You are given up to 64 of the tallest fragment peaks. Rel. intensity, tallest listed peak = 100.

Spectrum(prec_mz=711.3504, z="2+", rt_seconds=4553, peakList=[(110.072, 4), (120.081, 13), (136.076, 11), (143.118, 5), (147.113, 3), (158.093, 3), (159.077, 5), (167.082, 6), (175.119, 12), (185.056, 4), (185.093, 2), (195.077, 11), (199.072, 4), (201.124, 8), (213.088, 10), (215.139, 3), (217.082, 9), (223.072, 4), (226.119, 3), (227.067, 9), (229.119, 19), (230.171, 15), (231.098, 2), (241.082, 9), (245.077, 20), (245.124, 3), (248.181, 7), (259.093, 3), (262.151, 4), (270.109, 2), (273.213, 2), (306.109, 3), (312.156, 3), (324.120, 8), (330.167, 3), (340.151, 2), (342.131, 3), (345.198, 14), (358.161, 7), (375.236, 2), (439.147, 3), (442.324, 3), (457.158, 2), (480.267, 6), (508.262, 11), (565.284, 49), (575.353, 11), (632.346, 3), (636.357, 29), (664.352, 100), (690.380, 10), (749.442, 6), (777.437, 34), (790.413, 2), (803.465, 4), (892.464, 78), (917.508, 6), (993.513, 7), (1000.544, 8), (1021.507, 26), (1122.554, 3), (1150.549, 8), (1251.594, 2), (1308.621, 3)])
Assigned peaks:
b2: 245.077
y1: 175.119
y5: 575.353
y6: 690.380
b2-H2O: 227.067
a2: 217.082
y9-CH4SO: 1000.544
b3: 358.161
y8: 917.508
y2: 262.151
y7: 803.465
a3: 330.167
y1-NH3: 158.093
y2-NH3: 245.124
y3: 375.236
b3-H2O: 340.151
Matches:
#1 [Acetyl]-SDIM[Oxidation]NIDSIISR 99%
Modified residues: acetylation on the N-terminus and oxidation on M4
Molecular formula: C58H100N16O23S
Monoisotopic mass: 1420.6868 Da
Precursor mass error: -0.4 ppm
Matched intensity: 17%
Cleavages seen: 9 of 11
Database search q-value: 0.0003
Species: Drosophila melanogaster
Precursor neutral mass: 1420.686 Da
Residues whose order the peaks leave open: S1-D2, S8-I9

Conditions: Organism: Drosophila melanogaster. The sample: extract: iPOND streptavidin pull-down of EdU-labelled nascent chromatin; multiplexed conditions: EdU pulse and thymidine chase replicates. The protein sample was treated with trypsin for digestion. The method of fragmentation was HCD.